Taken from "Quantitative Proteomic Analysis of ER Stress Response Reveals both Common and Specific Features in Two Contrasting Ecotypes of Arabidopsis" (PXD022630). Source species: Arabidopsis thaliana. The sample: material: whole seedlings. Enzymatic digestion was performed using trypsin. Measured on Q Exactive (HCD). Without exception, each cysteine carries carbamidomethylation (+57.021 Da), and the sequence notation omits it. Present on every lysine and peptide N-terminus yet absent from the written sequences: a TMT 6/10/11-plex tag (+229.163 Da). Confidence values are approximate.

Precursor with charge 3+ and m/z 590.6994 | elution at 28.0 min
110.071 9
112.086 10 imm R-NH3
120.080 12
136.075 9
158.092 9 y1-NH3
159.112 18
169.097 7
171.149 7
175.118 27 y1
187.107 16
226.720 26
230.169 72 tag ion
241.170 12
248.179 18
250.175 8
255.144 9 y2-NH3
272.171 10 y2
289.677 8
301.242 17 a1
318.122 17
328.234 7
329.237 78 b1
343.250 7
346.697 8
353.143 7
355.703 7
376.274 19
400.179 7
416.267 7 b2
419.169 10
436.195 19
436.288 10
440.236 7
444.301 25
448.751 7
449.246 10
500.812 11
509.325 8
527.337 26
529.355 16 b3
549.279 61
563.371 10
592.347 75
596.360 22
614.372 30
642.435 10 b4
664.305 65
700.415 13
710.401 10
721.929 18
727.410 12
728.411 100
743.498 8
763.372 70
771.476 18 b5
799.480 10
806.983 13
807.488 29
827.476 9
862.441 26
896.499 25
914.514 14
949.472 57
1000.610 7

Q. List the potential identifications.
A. VSLLEEQIKPR (99%)

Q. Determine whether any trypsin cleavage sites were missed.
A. None were missed.

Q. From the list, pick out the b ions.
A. b1, b2, b3, b4 and b5.

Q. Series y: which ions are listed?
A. y1 and y2.

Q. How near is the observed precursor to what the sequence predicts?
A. The calculated value is m/z 590.7012, and the resulting error is -3.0 ppm.